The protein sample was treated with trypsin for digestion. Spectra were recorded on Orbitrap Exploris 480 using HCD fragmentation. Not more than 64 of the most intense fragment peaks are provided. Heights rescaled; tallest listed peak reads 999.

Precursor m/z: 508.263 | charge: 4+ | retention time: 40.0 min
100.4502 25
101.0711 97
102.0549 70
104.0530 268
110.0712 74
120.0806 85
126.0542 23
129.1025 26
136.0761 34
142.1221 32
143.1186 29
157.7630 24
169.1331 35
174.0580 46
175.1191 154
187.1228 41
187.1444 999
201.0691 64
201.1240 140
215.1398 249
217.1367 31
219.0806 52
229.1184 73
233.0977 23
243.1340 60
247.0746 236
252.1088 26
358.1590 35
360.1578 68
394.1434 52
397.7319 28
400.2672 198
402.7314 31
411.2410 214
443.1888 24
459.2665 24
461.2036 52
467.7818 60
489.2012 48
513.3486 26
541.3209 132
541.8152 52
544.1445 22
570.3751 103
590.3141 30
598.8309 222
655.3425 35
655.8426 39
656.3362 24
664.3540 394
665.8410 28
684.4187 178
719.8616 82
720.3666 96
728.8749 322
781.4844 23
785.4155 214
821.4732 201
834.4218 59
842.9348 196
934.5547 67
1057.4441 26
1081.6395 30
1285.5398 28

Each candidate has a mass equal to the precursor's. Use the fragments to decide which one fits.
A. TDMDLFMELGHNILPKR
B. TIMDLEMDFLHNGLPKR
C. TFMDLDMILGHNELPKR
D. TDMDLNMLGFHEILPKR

TIMDLEMDFLHNGLPKR, labeled B. Totals of matched b and y ions: 5 for A, 18 for B, 3 for C and 3 for D.

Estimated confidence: 99%
Ion assignments: 175.1191 y1, 400.2672 y3, 513.3486 y4, 570.3751 y5, 684.4187 y6, 821.4732 y7, 411.2410 y7++, 934.5547 y8, 467.7818 y8++, 1081.6395 y9, 541.3209 y9++, 598.8309 y10++, 664.3540 y11++, 728.8749 y12++, 785.4155 y13++, 842.9348 y14++, 215.1398 b2, 461.2036 b4, 402.7314 y7-NH3++, 459.2665 y8-NH3++, 590.3141 y10-NH3++, 655.3425 y11-H2O++, 655.8426 y11-NH3++, 719.8616 y12-H2O++, 720.3666 y12-NH3++, 834.4218 y14-NH3++, 443.1888 b4-H2O, 187.1444 a2, 201.1240 int(DL-CO), 219.0806 int(MD-CO), 229.1184 int(DL), 243.1340 int(LE), 247.0746 int(MD), 252.1088 int(HN), 358.1590 int(DLE), 360.1578 int(IMD), 394.1434 int(MDF), 489.2012 int(MDLE), 102.0549 immonium E, 104.0530 immonium M, 110.0712 immonium H, 120.0806 immonium F